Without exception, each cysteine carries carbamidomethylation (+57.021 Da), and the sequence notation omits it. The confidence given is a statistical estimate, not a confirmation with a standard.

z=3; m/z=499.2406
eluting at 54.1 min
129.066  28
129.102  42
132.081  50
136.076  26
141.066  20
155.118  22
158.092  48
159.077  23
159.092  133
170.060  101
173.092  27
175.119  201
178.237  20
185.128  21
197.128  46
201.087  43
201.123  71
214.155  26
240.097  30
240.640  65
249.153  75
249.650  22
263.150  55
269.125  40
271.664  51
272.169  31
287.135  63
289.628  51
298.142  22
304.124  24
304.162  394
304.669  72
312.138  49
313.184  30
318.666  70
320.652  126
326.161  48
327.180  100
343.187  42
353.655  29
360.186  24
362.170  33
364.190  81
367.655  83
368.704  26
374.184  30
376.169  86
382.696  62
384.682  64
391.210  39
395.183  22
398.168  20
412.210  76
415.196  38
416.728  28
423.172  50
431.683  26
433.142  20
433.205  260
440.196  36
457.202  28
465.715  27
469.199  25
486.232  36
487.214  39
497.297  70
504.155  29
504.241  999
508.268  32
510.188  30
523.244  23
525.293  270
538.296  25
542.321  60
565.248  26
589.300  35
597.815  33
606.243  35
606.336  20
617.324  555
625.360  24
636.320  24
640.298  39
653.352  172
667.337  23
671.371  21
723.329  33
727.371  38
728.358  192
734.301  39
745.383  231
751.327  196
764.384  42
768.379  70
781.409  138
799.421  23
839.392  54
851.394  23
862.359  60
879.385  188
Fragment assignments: y1 175.119; y2 304.162; y3 433.205; y4 504.241; y5 617.324; y6 745.383; b2 343.187; b3 510.188; b4++ 312.138; b5 751.327; b5++ 376.169; b6 879.385; b6++ 440.196; y1-NH3 158.092; y2-NH3 287.135; y3-H2O 415.196; y4-H2O 486.232; y4-NH3 487.214; y6-H2O 727.371; y6-NH3 728.358; y6-H2O++ 364.190; b2-NH3 326.161; b3-H3PO4 412.210; b4-H3PO4 525.293; b4-NH3 606.243; b4-H3PO4++ 263.150; b5-H3PO4 653.352; b5-NH3 734.301; b5-H3PO4++ 327.180; b5-NH3++ 367.655; b6-H3PO4 781.409; b6-NH3 862.359; b6-H3PO4++ 391.210; b6-NH3++ 431.683; a5 723.329; a6 851.394; int. AE-CO 173.092; int. LA 185.128; int. AE 201.087; int. QLA 313.184; int. RS[Phospho]LQ 565.248; imm. W 159.092
Best hit: WRS[Phospho]LQQLAEER
Confidence: 0.99
Cleavages seen: 9 of 10
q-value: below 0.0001
From protein: Spectrin alpha chain, non-erythrocytic 1 (Sptan1, P16546)
Position in protein: 1215-1225
Precursor neutral mass: 1494.700 Da
Residues whose order the peaks leave open: W1-R2

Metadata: Material from Mus musculus was analysed. Recorded for this sample: strain: C57; material: sensorimotor cortex homogenate; treatment: alpha-synuclein preformed fibrils; time: 3 months post-injection; extract: phosphopeptide enrichment (PolyMAC). Protease for the digest: trypsin. Fragmentation: HCD; instrument: Orbitrap Fusion Lumos.